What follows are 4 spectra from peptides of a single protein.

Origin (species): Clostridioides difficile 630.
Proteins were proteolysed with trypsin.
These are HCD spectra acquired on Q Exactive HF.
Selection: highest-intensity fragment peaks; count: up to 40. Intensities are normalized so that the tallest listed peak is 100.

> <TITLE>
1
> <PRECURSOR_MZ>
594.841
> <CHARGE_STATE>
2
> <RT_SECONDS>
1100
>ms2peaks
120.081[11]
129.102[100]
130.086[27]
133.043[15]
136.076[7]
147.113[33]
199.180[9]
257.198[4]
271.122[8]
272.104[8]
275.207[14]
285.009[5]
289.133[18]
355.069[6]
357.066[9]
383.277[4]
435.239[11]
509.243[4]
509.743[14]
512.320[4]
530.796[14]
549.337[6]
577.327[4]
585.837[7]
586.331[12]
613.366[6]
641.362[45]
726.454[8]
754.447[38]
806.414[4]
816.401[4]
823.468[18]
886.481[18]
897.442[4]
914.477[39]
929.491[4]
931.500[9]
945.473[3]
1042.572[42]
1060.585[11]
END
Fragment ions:
129.102: y1-H2O
130.086: y1-NH3
133.043: C(cam) immonium
147.113: y1
199.180: a2
257.198: y2-H2O
275.207: y2
289.133: internal-C(cam)K
383.277: b3
435.239: y3
512.320: b4
585.837: precursor-H2O++
586.331: precursor-NH3++
613.366: a5
641.362: b5
726.454: a6
754.447: b6
806.414: y6
886.481: a7
897.442: b7-NH3
914.477: b7
1042.572: b8
Putative IDs: {"ILREEIC(cam)KK": 0.99}

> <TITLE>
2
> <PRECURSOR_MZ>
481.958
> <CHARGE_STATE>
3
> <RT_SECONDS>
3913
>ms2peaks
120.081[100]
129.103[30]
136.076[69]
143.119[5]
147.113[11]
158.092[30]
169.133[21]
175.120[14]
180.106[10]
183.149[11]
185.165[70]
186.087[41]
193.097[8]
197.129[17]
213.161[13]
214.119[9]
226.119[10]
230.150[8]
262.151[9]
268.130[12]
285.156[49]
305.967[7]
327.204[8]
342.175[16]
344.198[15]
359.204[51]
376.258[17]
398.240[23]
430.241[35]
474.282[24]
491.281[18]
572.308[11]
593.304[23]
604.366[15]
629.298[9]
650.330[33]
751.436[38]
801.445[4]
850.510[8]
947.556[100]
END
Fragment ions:
120.081: F immonium
129.103: y1-H2O
147.113: y1
158.092: internal-NA-CO
169.133: internal-VP-CO
185.165: a2
186.087: internal-NA
197.129: internal-VP
213.161: b2
214.119: internal-VN
230.150: internal-TK
285.156: internal-VNA
327.204: b3
344.198: internal-PVF
376.258: y3
398.240: b4
474.282: y8++
491.281: y4
572.308: internal-PVFID
604.366: y5
751.436: y6
850.510: y7
947.556: y8
Putative IDs: {"LVNAVPVFIDTKK": 0.99}
Likely co-fragmented peptide: YGPLTNFGYAPSR (3+, m/z 481.57): y1 175.120, y2 262.151, y3 359.204, y4 430.241, y5 593.304, y6 650.330

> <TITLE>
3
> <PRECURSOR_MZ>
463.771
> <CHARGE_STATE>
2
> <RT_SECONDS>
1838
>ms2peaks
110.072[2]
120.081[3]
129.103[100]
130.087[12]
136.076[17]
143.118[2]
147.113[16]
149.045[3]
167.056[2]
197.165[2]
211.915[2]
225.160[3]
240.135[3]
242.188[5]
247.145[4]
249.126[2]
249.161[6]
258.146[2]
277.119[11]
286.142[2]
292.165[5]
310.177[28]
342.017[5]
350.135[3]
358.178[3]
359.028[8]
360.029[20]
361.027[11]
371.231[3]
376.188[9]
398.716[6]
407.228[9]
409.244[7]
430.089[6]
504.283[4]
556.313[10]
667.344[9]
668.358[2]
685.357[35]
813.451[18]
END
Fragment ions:
120.081: F immonium
129.103: y1-H2O
130.087: y1-NH3
136.076: Y immonium
147.113: y1
225.160: b2-NH3
240.135: internal-KE-H2O
242.188: b2
247.145: internal-FV
258.146: internal-KE
277.119: internal-EF
292.165: y2-H2O
310.177: y2
358.178: internal-EFV-H2O
371.231: b3
376.188: internal-EFV
398.716: y6-NH3++
407.228: y6++
409.244: y3
504.283: internal-KEFV
556.313: y4
667.344: y5-H2O
685.357: y5
813.451: y6
Putative IDs: {"LKEFVYK": 0.99}

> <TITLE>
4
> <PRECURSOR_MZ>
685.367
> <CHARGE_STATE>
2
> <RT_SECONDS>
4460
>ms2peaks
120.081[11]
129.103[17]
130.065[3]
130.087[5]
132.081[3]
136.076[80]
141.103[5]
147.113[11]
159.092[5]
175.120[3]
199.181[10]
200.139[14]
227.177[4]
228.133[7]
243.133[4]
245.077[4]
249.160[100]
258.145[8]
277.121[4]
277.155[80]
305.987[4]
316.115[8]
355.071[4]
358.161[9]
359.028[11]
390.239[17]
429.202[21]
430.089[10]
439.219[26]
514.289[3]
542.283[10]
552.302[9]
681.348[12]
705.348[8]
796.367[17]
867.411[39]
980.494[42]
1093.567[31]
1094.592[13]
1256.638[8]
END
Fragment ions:
129.103: y1-H2O
130.087: y1-NH3
136.076: Y immonium
147.113: y1
199.181: internal-IL-CO
227.177: internal-IL
243.133: internal-EI
245.077: internal-DE
249.160: a2
258.145: y2-H2O
277.155: b2
316.115: internal-ADE
358.161: internal-DEI
390.239: b3
439.219: y3
552.302: y4
681.348: y5
796.367: y6
867.411: y7
980.494: y8
1093.567: y9
1256.638: y10
Putative IDs: {"IYILADEIYEK": 0.99}

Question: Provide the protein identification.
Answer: Aminotransferase (aspC, Q18CJ7).

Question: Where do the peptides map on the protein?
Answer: ILREEICKK (70-78), LVNAVPVFIDTKK (132-144), IYILADEIYEK (196-206), LKEFVYK (385-391).

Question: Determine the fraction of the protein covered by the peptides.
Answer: The peptides cover 40 of the 394 residues, i.e. 10%.